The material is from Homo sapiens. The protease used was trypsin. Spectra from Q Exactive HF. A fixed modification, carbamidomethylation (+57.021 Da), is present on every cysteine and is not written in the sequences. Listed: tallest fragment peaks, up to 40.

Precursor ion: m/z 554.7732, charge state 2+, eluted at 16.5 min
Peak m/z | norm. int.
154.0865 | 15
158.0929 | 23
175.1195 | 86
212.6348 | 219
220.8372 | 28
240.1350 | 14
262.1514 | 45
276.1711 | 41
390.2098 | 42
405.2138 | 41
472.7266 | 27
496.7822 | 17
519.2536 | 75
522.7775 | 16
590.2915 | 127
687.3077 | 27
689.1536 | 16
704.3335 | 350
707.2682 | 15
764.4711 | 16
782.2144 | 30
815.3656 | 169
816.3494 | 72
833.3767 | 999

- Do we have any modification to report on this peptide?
  No modifications to list.

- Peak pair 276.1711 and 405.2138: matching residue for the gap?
  gap=129.0427; residue=glutamate (E); residue mass=129.0426

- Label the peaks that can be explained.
  m/z 175.1195: y1 +R
m/z 262.1514: y2 +S
m/z 390.2098: y3 +Q
m/z 704.3335: y6 +NAE
m/z 833.3767: y7 +E
m/z 276.1711: b2 +FK
m/z 405.2138: b3 +E
m/z 519.2536: b4 +N
m/z 590.2915: b5 +A
m/z 158.0929: y1-NH3
m/z 687.3077: y6-NH3
m/z 815.3656: y7-H2O
m/z 816.3494: y7-NH3
m/z 472.7266: y8-NH3 2+

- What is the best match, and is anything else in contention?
  - FKENAEQSR (confidence 0.99)